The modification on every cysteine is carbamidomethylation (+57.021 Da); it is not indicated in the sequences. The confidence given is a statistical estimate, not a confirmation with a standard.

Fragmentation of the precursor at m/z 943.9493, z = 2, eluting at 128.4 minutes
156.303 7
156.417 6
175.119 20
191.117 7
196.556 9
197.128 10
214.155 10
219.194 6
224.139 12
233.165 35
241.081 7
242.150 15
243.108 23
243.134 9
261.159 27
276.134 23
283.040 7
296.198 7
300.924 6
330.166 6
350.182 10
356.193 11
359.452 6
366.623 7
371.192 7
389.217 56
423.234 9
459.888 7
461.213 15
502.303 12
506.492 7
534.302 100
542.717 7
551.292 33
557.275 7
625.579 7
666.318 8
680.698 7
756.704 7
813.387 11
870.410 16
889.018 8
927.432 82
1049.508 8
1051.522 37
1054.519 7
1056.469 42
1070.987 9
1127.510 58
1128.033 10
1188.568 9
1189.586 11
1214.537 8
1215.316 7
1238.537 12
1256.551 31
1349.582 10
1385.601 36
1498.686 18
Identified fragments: 175.119 y1+ | 423.234 y3+ | 551.292 y4+ | 666.318 y5+ | 813.387 y6+ | 870.410 y7+ | 927.432 y8+ | 1056.469 y9+ | 1127.510 y10+ | 1256.551 y11+ | 1385.601 y12+ | 1498.686 y13+ | 261.159 b2+ | 389.217 b3+ | 502.303 b4+ | 1238.537 y11-H2O+ | 233.165 a2+ | 214.155 int QL-CO | 242.150 int QL | 243.134 int LE | 276.134 int FQ | 371.192 int QLE
Peptide call: LFQLEEAEGGFDQFTR (99%)
Chemical formula: C85H123N21O28
Calculated mass: 1885.8846 Da
Mass error: -0.3 ppm
Bonds covered: 13 of 15
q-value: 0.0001
Source protein: 1,4-alpha-glucan branching enzyme (GBE1, A0A671V463)
Species: Sparus aurata
Observed mass: 1885.884 Da
Order not shown by the fragments: L1-F2, F14-T15

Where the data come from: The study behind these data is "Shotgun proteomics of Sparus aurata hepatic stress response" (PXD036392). Source species: Sparus aurata. Experimental condition: material: liver; trial: net handling; time: 45 days. Protease used: trypsin. Mass spectrometer used: Q Exactive.